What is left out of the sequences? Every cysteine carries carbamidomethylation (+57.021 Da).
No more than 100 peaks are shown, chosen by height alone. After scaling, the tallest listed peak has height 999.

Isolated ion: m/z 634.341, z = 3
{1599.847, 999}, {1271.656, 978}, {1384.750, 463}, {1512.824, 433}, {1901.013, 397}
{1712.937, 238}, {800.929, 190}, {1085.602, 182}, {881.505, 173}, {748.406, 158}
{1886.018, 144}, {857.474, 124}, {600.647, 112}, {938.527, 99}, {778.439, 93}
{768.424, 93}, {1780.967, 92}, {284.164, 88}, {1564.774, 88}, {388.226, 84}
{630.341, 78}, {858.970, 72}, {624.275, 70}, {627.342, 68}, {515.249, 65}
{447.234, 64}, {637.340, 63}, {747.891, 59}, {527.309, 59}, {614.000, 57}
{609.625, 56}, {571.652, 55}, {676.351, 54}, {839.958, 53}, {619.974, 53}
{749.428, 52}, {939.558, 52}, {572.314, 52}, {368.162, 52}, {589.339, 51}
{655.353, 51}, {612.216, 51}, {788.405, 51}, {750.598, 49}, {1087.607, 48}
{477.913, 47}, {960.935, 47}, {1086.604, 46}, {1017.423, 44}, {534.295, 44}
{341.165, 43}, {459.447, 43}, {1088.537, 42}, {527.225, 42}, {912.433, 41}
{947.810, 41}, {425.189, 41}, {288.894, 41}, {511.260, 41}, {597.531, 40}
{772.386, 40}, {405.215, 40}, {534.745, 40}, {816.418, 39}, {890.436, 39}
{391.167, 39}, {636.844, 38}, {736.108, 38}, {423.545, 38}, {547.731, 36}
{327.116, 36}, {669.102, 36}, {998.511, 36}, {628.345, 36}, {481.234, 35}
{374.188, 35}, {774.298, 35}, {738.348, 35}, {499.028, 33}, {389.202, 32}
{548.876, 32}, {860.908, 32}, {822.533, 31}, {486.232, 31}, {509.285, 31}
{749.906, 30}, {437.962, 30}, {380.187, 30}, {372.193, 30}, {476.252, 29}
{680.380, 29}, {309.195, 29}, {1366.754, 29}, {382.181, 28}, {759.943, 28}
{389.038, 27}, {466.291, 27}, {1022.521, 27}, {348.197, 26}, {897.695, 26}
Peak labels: 655.353 y5, 768.424 y6 +I, 881.505 y7 +L, 938.527 y8 +G, 1085.602 y9 +F, 1271.656 y11 +GE, 1384.750 y12 +L, 1512.824 y13 +Q, 1599.847 y14 +S, 1712.937 y15 +I, 389.202 b4, 630.341 b6 +QL, 816.418 b8 +GE, 509.285 y4-NH3, 637.340 y5-H2O, 534.295 y9-H2O++, 627.342 y11-H2O++, 1366.754 y12-H2O, 748.406 y13-NH3++, 284.164 b3-H2O, 747.891 b14-H2O++, 788.405 a8, 1901.013 precursor, 481.234 EHLT internal, 1086.604 y9 isotope, 1087.607 y9 2nd isotope
Match: TSISQLGEFGLIEHLTR
Match confidence: confident
Calculated monoisotopic mass: 1900.0054 Da; Bonds covered: 10 of 16; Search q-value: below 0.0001; Source protein: Thiamine-monophosphate kinase (thiL, A5FLT7); Protein positions: 10-26; Organism: Flavobacterium johnsoniae; Precursor neutral mass: 1900.001 Da

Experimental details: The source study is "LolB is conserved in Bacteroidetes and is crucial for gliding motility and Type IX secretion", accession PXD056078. Sample source (organism): Flavobacterium johnsoniae. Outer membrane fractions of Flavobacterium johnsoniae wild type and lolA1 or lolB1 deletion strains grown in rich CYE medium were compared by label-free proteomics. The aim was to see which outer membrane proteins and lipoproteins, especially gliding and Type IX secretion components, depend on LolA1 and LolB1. The proteins underwent trypsin digestion. The instrument used was timsTOF Pro.